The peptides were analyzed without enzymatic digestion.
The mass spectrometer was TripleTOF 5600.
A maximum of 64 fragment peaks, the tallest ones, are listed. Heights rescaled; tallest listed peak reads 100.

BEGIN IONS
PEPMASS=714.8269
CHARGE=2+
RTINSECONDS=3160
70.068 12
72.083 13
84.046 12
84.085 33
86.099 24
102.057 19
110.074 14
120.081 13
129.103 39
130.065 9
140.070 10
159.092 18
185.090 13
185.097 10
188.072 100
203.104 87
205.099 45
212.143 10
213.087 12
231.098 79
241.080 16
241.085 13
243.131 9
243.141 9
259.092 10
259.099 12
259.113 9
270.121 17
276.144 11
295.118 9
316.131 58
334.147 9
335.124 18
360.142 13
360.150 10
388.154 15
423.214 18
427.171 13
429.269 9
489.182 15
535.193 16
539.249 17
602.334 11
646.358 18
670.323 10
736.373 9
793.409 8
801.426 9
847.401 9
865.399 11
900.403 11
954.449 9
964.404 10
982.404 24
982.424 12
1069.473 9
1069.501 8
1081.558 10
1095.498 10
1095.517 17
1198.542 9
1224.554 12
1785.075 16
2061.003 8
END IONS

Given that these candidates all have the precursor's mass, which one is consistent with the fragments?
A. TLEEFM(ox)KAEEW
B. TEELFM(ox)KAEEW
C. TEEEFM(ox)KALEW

TEEEFM(ox)KALEW, listed as C. For the b and y ions, the match counts are 3 for A, 7 for B and 10 for C.

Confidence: high
Explained peaks: 205.10 = y(1) +W; 646.36 = y(5); 1069.50 = y(8) +EFM(ox); 1198.54 = y(9) +E; 231.10 = b(2) +TE; 360.14 = b(3) +E; 489.18 = b(4) +E; 982.42 = b(8); 1095.50 = b(9) +L; 1224.55 = b(10) +E; 316.13 = y(2)-18; 213.09 = b(2)-18; 964.40 = b(8)-18; 539.25 = b(9)-18^2+; 203.10 = a(2); 84.05 = E-18 immonium; 86.10 = L/I immonium; 120.08 = F immonium; 159.09 = W immonium